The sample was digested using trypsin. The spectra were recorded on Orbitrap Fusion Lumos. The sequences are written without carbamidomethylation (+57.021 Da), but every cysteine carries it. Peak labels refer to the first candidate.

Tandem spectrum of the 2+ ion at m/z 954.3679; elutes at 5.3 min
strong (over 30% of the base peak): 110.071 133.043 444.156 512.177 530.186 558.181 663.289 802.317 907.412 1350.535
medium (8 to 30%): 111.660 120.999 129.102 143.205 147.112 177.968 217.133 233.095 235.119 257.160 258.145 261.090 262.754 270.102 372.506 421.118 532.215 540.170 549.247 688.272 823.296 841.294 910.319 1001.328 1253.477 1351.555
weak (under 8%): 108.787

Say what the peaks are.
y1 +K (147.112) | y4 +CNQ (549.247) | y5 +N (663.289) | y7 +PF (907.412) | y11 (1350.535) | b2 +EM (261.090) | b3 +C (421.118) | b4 +H (558.181) | b7 +PGE (841.294) | b8 +C (1001.328) | y1-H2O (129.102) | y2-H2O (257.160) | y2-NH3 (258.145) | y4-NH3 (532.215) | b4-H2O (540.170) | b7-H2O (823.296) | a2 (233.095) | a4 (530.186) | int(HP) (235.119) | int(PGEC) (444.156) | int(PGECPF) (688.272) | immonium H (110.071) | immonium C(cam) (133.043)

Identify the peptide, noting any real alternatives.
EMCHPGECPFNCNQK
Probability: 0.99

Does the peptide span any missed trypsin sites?
None were missed.

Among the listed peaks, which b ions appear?
b2, b3, b4, b7 and b8.

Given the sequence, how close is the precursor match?
Computed m/z 954.3682, giving -0.3 ppm error.